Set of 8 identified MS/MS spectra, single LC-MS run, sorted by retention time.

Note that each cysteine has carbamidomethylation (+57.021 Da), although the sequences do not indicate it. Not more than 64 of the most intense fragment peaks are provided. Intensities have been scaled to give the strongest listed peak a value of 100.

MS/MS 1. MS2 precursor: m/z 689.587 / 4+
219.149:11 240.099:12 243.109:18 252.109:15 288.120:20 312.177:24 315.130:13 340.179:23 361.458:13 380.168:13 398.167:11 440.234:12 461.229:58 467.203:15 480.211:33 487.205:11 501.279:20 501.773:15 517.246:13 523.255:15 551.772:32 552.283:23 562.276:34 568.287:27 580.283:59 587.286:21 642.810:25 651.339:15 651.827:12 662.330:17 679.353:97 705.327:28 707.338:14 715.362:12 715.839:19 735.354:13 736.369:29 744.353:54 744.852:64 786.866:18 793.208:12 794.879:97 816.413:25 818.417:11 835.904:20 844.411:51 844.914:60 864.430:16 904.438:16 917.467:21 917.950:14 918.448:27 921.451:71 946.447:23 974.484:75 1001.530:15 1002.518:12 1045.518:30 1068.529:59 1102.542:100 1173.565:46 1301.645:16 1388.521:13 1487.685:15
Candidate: HNQSLVGQGFVTGEQAGAGTTFQQHR (99%)
Taxon: Ramazzottius varieornatus | Stretches of unproven order: H1-N2, H25-R26
Fragment assignments:
219.149 11 unknown
240.099 12 unknown
243.109 18 internal-NQ
252.109 15 b(2)
288.120 20 internal-TGE
312.177 24 y(2)
315.130 13 internal-GEQ
340.179 23 b(6)^2
361.458 13 unknown
380.168 13 b(3)
398.167 11 unknown
440.234 12 y(3)
461.229 58 b(9)^2
467.203 15 b(4)
480.211 33 unknown
487.205 11 unknown
501.279 20 unknown
501.773 15 unknown
517.246 13 unknown
523.255 15 y(9)^2
551.772 32 y(10)^2
552.283 23 unknown
562.276 34 b(5)-H2O
568.287 27 y(4)
580.283 59 b(5)
587.286 21 y(11)^2
642.810 25 y(12)-NH3^2
651.339 15 unknown
651.827 12 unknown
662.330 17 b(6)-NH3
679.353 97 b(6)
705.327 28 unknown
707.338 14 y(13)-NH3^2
715.362 12 y(5)
715.839 19 y(13)^2
735.354 13 y(14)-H2O^2
736.369 29 b(7)
744.353 54 y(14)^2
744.852 64 y(14)^2 isotope
786.866 18 unknown
793.208 12 unknown
794.879 97 y(15)^2
816.413 25 y(6)
818.417 11 unknown
835.904 20 y(16)-NH3^2
844.411 51 y(16)^2
844.914 60 y(16)^2 isotope
864.430 16 b(8)
904.438 16 b(9)-NH3
917.467 21 y(7)
917.950 14 y(17)^2
918.448 27 y(17)^2 isotope
921.451 71 b(9)
946.447 23 y(18)^2
974.484 75 y(8)
1001.530 15 unknown
1002.518 12 unknown
1045.518 30 y(9)
1068.529 59 b(10)
1102.542 100 y(10)
1173.565 46 y(11)
1301.645 16 y(12)
1388.521 13 unknown
1487.685 15 y(14)

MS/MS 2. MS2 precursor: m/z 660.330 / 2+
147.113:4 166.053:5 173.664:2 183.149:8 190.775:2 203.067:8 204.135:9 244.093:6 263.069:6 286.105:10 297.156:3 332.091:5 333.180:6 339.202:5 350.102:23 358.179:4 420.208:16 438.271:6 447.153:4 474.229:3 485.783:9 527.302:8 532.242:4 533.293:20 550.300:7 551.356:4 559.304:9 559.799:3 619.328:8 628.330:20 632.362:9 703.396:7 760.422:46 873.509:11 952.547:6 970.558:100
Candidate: SDM[Oxidation]PLGAVLSEGK (99%)
Taxon: Ramazzottius varieornatus | Stretches of unproven order: S1-D2
Fragment assignments:
147.113 4 y(1)
166.053 5 unknown
173.664 2 unknown
183.149 8 unknown
190.775 2 unknown
203.067 8 b(2)
204.135 9 y(2)
244.093 6 unknown
263.069 6 internal-DM[Oxidation]
286.105 10 b(3)-CH4SO
297.156 3 unknown
332.091 5 b(3)-H2O
333.180 6 y(3)
339.202 5 internal-PLGA
350.102 23 b(3)
358.179 4 internal-M[Oxidation]PL
420.208 16 y(4)
438.271 6 internal-PLGAV
447.153 4 b(4)
474.229 3 unknown
485.783 9 y(10)^2
527.302 8 y(11)-CH4SO^2
532.242 4 unknown
533.293 20 y(5)
550.300 7 y(11)-H2O^2
551.356 4 internal-PLGAVL
559.304 9 y(11)^2
559.799 3 unknown
619.328 8 unknown
628.330 20 precursor-CH4SO^2
632.362 9 y(6)
703.396 7 y(7)
760.422 46 y(8)
873.509 11 y(9)
952.547 6 y(10)-H2O
970.558 100 y(10)

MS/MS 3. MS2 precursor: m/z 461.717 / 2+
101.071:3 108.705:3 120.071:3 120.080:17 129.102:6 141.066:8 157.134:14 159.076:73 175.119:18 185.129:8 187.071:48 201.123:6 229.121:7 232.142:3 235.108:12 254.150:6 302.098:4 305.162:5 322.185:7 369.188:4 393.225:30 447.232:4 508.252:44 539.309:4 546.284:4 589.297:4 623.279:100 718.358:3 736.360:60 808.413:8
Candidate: DALDDAFR (99%)
Taxon: Ramazzottius varieornatus | Stretches of unproven order: D1-A2
Fragment assignments:
101.071 3 unknown
108.705 3 unknown
120.071 3 unknown
120.080 17 F immonium
129.102 6 unknown
141.066 8 unknown
157.134 14 internal-AL-CO
159.076 73 a(2)
175.119 18 y(1)
185.129 8 internal-AL
187.071 48 b(2)
201.123 6 unknown
229.121 7 unknown
232.142 3 unknown
235.108 12 unknown
254.150 6 unknown
302.098 4 internal-DDA
305.162 5 y(2)-NH3
322.185 7 y(2)
369.188 4 unknown
393.225 30 y(3)
447.232 4 unknown
508.252 44 y(4)
539.309 4 unknown
546.284 4 unknown
589.297 4 unknown
623.279 100 y(5)
718.358 3 y(6)-H2O
736.360 60 y(6)
808.413 8 unknown

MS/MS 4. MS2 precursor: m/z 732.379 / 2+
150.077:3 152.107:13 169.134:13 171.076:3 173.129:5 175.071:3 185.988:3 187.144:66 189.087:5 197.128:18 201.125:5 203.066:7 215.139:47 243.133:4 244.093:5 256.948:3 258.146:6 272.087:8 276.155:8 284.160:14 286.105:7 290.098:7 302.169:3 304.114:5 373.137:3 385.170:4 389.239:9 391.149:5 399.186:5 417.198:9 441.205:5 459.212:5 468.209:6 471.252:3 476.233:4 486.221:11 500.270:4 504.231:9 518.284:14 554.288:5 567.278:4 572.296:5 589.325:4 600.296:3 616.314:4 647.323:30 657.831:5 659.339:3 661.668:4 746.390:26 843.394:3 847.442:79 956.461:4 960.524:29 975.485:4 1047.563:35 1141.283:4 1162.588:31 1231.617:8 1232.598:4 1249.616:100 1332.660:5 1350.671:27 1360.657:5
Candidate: LTSDSLTVEELEK (99%)
Taxon: Ramazzottius varieornatus | Stretches of unproven order: E12-K13
Fragment assignments:
150.077 3 unknown
152.107 13 unknown
169.134 13 unknown
171.076 3 internal-TS-H2O
173.129 5 internal-SL-CO
175.071 3 internal-SD-CO
185.988 3 unknown
187.144 66 a(2)
189.087 5 internal-TS
197.128 18 b(2)-H2O
201.125 5 internal-SL
203.066 7 internal-SD
215.139 47 b(2)
243.133 4 internal-EL
244.093 5 unknown
256.948 3 unknown
258.146 6 y(2)-H2O
272.087 8 internal-SDS-H2O
276.155 8 y(2)
284.160 14 b(3)-H2O
286.105 7 internal-TSD-H2O
290.098 7 internal-SDS
302.169 3 b(3)
304.114 5 internal-TSD
373.137 3 unknown
385.170 4 unknown
389.239 9 y(3)
391.149 5 internal-TSDS
399.186 5 b(4)-H2O
417.198 9 b(4)
441.205 5 unknown
459.212 5 internal-TVEE
468.209 6 unknown
471.252 3 unknown
476.233 4 a(5)
486.221 11 b(5)-H2O
500.270 4 y(4)-H2O
504.231 9 b(5)
518.284 14 y(4)
554.288 5 unknown
567.278 4 unknown
572.296 5 unknown
589.325 4 unknown
600.296 3 unknown
616.314 4 y(11)-H2O^2
647.323 30 y(5)
657.831 5 unknown
659.339 3 unknown
661.668 4 unknown
746.390 26 y(6)
843.394 3 unknown
847.442 79 y(7)
956.461 4 unknown
960.524 29 y(8)
975.485 4 unknown
1047.563 35 y(9)
1141.283 4 unknown
1162.588 31 y(10)
1231.617 8 y(11)-H2O
1232.598 4 y(11)-NH3
1249.616 100 y(11)
1332.660 5 y(12)-H2O
1350.671 27 y(12)
1360.657 5 unknown

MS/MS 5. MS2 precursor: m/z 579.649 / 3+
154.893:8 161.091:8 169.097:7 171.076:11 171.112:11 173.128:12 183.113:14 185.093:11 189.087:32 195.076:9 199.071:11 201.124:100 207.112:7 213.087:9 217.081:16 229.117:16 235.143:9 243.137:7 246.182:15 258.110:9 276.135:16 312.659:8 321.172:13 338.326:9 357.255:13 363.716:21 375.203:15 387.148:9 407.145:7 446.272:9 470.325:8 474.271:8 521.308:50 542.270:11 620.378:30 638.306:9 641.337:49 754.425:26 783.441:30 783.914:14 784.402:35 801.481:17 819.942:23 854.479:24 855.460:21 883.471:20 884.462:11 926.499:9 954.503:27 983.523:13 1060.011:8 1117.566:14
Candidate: VAARNELEAYVFQVK (99%)
Taxon: Ramazzottius varieornatus | Stretches of unproven order: V1-A2, A3-E6, F12-Q13, V14-K15
Fragment assignments:
154.893 8 unknown
161.091 8 unknown
169.097 7 unknown
171.076 11 unknown
171.112 11 b(2)
173.128 12 unknown
183.113 14 unknown
185.093 11 unknown
189.087 32 unknown
195.076 9 unknown
199.071 11 unknown
201.124 100 unknown
207.112 7 unknown
213.087 9 unknown
217.081 16 unknown
229.117 16 unknown
235.143 9 unknown
243.137 7 unknown
246.182 15 y(2)
258.110 9 unknown
276.135 16 unknown
312.659 8 b(6)-NH3^2
321.172 13 b(6)^2
338.326 9 unknown
357.255 13 unknown
363.716 21 unknown
375.203 15 internal-VFQ
387.148 9 unknown
407.145 7 unknown
446.272 9 unknown
470.325 8 unknown
474.271 8 internal-VFQV
521.308 50 y(4)
542.270 11 unknown
620.378 30 y(5)
638.306 9 unknown
641.337 49 b(6)
754.425 26 b(7)
783.441 30 y(6)
783.914 14 y(13)^2
784.402 35 unknown
801.481 17 unknown
819.942 23 unknown
854.479 24 y(7)
855.460 21 unknown
883.471 20 b(8)
884.462 11 unknown
926.499 9 unknown
954.503 27 b(9)
983.523 13 y(8)
1060.011 8 unknown
1117.566 14 b(10)

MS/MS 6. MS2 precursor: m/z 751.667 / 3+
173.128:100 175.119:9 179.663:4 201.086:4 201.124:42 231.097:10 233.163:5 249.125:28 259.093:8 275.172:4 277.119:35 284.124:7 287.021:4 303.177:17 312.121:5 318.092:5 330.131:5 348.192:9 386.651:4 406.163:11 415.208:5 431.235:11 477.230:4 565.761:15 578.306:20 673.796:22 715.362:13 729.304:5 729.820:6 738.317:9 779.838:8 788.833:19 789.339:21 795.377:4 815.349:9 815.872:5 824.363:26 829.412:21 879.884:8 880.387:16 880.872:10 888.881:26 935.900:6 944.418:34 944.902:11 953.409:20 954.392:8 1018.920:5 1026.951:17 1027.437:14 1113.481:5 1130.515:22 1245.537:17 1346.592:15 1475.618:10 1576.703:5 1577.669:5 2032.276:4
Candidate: SLFEEATETDWDNHFQQR (99%)
Taxon: Ramazzottius varieornatus | Stretches of unproven order: S1-L2
Fragment assignments:
173.128 100 a(2)
175.119 9 y(1)
179.663 4 unknown
201.086 4 internal-EA
201.124 42 b(2)
231.097 10 internal-TE
233.163 5 unknown
249.125 28 internal-FE-CO
259.093 8 internal-EE
275.172 4 unknown
277.119 35 internal-FE
284.124 7 unknown
287.021 4 unknown
303.177 17 y(2)
312.121 5 internal-EEA-H2O
318.092 5 unknown
330.131 5 internal-EEA
348.192 9 b(3)
386.651 4 unknown
406.163 11 internal-FEE
415.208 5 y(6)^2
431.235 11 y(3)
477.230 4 b(4)
565.761 15 y(8)^2
578.306 20 y(4)
673.796 22 y(10)^2
715.362 13 y(5)
729.304 5 y(11)-H2O^2
729.820 6 y(11)-NH3^2
738.317 9 y(11)^2
779.838 8 y(12)-H2O^2
788.833 19 y(12)^2
789.339 21 y(12)^2 isotope
795.377 4 unknown
815.349 9 y(13)-H2O^2
815.872 5 unknown
824.363 26 y(13)^2
829.412 21 y(6)
879.884 8 y(14)-H2O^2
880.387 16 y(14)-H2O^2 isotope
880.872 10 unknown
888.881 26 y(14)^2
935.900 6 unknown
944.418 34 y(7)
944.902 11 y(15)-NH3^2
953.409 20 y(15)^2
954.392 8 unknown
1018.920 5 unknown
1026.951 17 y(16)^2
1027.437 14 unknown
1113.481 5 y(8)-NH3
1130.515 22 y(8)
1245.537 17 y(9)
1346.592 15 y(10)
1475.618 10 y(11)
1576.703 5 y(12)
1577.669 5 unknown
2032.276 4 unknown

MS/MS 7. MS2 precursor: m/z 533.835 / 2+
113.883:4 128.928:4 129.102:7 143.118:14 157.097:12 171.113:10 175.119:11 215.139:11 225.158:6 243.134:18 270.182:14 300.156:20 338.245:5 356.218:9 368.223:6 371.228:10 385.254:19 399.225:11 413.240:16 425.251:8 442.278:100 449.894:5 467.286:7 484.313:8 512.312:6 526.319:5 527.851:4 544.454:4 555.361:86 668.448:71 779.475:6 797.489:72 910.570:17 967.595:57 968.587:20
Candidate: VGLELLGPIR (99%)
Taxon: Ramazzottius varieornatus | Stretches of unproven order: none
Fragment assignments:
113.883 4 unknown
128.928 4 unknown
129.102 7 a(2)
143.118 14 internal-GL-CO
157.097 12 b(2)
171.113 10 internal-GL
175.119 11 y(1)
215.139 11 internal-LE-CO
225.158 6 unknown
243.134 18 internal-LE
270.182 14 b(3)
300.156 20 internal-GLE
338.245 5 unknown
356.218 9 internal-LEL
368.223 6 unknown
371.228 10 a(4)
385.254 19 y(3)
399.225 11 b(4)
413.240 16 internal-GLEL
425.251 8 y(4)-NH3
442.278 100 y(4)
449.894 5 unknown
467.286 7 unknown
484.313 8 a(5)
512.312 6 b(5)
526.319 5 unknown
527.851 4 unknown
544.454 4 unknown
555.361 86 y(5)
668.448 71 y(6)
779.475 6 b(8)
797.489 72 y(7)
910.570 17 y(8)
967.595 57 y(9)
968.587 20 unknown

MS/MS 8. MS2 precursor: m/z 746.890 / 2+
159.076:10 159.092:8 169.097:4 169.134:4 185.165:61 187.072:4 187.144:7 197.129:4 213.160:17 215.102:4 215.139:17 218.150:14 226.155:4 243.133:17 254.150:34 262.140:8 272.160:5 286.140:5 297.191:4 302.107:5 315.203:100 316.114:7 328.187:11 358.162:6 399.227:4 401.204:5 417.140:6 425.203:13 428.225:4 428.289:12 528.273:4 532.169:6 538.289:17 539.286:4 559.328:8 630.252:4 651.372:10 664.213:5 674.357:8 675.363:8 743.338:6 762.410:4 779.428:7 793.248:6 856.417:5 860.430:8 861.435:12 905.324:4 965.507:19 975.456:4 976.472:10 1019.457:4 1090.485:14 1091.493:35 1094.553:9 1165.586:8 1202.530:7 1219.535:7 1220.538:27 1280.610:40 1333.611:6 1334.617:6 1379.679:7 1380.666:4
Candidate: IVDAEWQILYDK (99%)
Stretches of unproven order: D11-K12
Fragment assignments:
159.076 10 unknown
159.092 8 W immonium
169.097 4 unknown
169.134 4 unknown
185.165 61 a(2)
187.072 4 unknown
187.144 7 unknown
197.129 4 unknown
213.160 17 b(2)
215.102 4 unknown
215.139 17 unknown
218.150 14 unknown
226.155 4 unknown
243.133 17 unknown
254.150 34 unknown
262.140 8 y(2)
272.160 5 unknown
286.140 5 internal-VDA
297.191 4 unknown
302.107 5 unknown
315.203 100 unknown
316.114 7 internal-DAE
328.187 11 b(3)
358.162 6 unknown
399.227 4 b(4)
401.204 5 unknown
417.140 6 unknown
425.203 13 y(3)
428.225 4 unknown
428.289 12 unknown
528.273 4 b(5)
532.169 6 unknown
538.289 17 y(4)
539.286 4 unknown
559.328 8 unknown
630.252 4 unknown
651.372 10 y(5)
664.213 5 unknown
674.357 8 unknown
675.363 8 unknown
743.338 6 unknown
762.410 4 y(6)-NH3
779.428 7 y(6)
793.248 6 unknown
856.417 5 unknown
860.430 8 unknown
861.435 12 unknown
905.324 4 unknown
965.507 19 y(7)
975.456 4 unknown
976.472 10 unknown
1019.457 4 unknown
1090.485 14 unknown
1091.493 35 unknown
1094.553 9 y(8)
1165.586 8 y(9)
1202.530 7 unknown
1219.535 7 unknown
1220.538 27 unknown
1280.610 40 y(10)
1333.611 6 unknown
1334.617 6 unknown
1379.679 7 y(11)
1380.666 4 unknown
Apparently also in the isolation window: GTLEDDWDMLPAK, charge 2, m/z 745.85; its peaks: b(2) 159.076, y(2) 218.150, b(3) 272.160, y(3) 315.203, b(4) 401.204, y(4) 428.289, y(5) 559.328, y(6) 674.357, y(7) 860.430, y(8) 975.456, y(9) 1090.485, y(10) 1219.535

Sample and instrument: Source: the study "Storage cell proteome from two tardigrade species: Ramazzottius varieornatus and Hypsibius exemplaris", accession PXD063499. Species in the dataset: Ramazzottius varieornatus and Hypsibius exemplaris. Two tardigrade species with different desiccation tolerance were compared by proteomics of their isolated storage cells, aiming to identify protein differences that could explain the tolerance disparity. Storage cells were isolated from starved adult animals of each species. Storage cells from 100 starved adults per replicate isolated in HBSS, filtered (35 µm), processed with iST kit (lysis, trypsin digestion); nanoLC C18 120 min gradient, Orbitrap Exploris 480 with FAIMS (CV -45/-60), DDA HCD. Conditions of this sample: material: storage cells; treatment: starved 48 h. The protein sample was treated with trypsin for digestion. Which instrument and fragmentation? Orbitrap Exploris 480 and HCD.